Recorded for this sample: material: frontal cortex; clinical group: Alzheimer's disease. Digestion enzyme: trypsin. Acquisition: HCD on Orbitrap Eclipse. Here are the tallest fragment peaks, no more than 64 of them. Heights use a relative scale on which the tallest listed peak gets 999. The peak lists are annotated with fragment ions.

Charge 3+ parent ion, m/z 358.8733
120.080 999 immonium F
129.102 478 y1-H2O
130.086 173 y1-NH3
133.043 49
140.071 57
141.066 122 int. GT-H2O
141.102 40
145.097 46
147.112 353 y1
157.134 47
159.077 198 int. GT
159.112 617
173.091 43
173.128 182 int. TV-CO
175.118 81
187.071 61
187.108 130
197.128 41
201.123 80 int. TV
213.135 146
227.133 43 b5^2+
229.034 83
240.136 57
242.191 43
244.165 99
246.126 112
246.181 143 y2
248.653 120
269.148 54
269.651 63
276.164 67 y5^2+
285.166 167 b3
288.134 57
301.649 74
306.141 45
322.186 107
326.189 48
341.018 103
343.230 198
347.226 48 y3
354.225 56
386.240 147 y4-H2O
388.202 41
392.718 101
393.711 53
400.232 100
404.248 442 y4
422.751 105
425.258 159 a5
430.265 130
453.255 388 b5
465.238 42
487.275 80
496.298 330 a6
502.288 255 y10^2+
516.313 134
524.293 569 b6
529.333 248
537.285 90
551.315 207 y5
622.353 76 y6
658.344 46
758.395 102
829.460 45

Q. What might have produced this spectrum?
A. AGRPAAFGTVK
Certainty: 0.99

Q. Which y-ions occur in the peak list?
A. y1, y2, y3, y4, y5, y6 and y10.

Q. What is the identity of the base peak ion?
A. The m/z 120.080 peak is immonium F, meaning the immonium ion of phenylalanine.

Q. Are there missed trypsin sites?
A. None.

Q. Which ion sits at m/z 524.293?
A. Ion: b6. m/z: 524.293. Corresponds to the first 6 residues (AGRPAA), charge 1+.